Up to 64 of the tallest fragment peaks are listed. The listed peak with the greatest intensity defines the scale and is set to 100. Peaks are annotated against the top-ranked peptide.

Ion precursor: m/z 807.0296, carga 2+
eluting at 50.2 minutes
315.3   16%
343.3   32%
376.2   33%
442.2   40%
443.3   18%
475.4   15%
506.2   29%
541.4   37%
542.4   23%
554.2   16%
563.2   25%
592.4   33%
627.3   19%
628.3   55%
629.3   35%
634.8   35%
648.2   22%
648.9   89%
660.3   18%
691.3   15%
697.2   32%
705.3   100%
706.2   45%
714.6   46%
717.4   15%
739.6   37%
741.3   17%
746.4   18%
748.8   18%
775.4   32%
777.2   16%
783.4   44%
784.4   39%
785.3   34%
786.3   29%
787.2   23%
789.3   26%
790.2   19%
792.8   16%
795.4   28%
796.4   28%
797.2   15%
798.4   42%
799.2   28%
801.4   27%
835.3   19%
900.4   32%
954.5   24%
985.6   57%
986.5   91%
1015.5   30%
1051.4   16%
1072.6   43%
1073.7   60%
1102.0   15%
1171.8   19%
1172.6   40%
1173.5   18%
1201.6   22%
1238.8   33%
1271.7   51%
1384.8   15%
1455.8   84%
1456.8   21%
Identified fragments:
315.3	a1
343.3	b1
376.2	y1
442.2	b2
475.4	y2
541.4	b3
628.3	b4
746.4	y5
985.6	y8
1072.6	y9
1171.8	y10
Sequences that fit:
- [TMT6plex]-IVVSPAAGTIVK[TMT6plex] (near certain)
Modified residues: a TMT 6/10/11-plex tag on the N-terminus and a TMT 6/10/11-plex tag on K12
Formula: C69[13C]8H135N15[15N]2O19
Calculated mass: 1612.0329 Da
Precursor error: +7.3 ppm
Cleavages seen: 7 of 11
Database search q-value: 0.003
Protein: PTS system N-acetylglucosamine-specific EIICBA component (nagE, P09323)
Taxon: Escherichia coli
Precursor neutral mass: 1612.045 Da
Order not fixed by the main ion series: P5-A7, G8-I10

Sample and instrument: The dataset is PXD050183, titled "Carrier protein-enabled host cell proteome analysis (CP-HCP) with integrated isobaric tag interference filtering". Species: Escherichia coli. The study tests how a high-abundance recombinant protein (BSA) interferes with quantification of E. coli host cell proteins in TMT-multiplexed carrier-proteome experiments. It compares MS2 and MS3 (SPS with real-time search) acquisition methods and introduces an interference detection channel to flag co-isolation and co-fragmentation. Experimental condition: strain: DH5-alpha; material: cell lysate digest; medium: LB broth. Enzyme used for proteolysis: trypsin. Peptides were fragmented with CID and the spectra were recorded on Orbitrap Fusion. Fragment masses are of low resolution, good to about 0.5 m/z.